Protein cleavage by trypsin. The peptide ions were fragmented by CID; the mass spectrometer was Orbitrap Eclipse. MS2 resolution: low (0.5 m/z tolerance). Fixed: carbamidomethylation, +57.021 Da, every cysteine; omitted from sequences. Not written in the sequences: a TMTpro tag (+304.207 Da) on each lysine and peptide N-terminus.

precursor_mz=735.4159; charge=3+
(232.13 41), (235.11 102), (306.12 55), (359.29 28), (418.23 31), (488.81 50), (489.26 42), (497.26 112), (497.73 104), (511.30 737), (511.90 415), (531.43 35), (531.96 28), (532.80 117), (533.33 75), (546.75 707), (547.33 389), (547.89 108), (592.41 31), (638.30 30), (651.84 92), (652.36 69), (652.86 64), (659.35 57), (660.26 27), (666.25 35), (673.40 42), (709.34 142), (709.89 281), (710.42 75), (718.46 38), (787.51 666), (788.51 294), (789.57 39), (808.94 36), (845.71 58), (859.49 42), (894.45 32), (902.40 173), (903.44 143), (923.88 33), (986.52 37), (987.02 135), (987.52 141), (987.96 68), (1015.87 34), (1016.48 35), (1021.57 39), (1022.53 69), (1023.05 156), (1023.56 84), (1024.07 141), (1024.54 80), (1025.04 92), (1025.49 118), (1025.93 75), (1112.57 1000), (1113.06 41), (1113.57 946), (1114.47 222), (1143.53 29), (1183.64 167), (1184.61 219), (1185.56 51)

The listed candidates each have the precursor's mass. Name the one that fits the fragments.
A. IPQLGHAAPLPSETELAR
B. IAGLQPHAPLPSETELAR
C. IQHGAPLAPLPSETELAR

The peptide is IAGLQPHAPLPSETELAR (B). Series b and y, matched ions: 16 for A, 19 for B and 15 for C.

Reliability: 99%
Interpreted peaks: 359.29 = y3+, 718.46 = y6+, 902.40 = y8+, 1112.57 = y10+, 1183.64 = y11+, 592.41 = y11++, 709.34 = y13++, 418.23 = b1+, 489.26 = b2+, 659.35 = b4+, 787.51 = b5+, 1021.57 = b7+, 511.30 = b7++, 546.75 = b8++, 651.84 = b10++ or y12-H2O++, 660.26 = b4+ isotope, 788.51 = b5+ isotope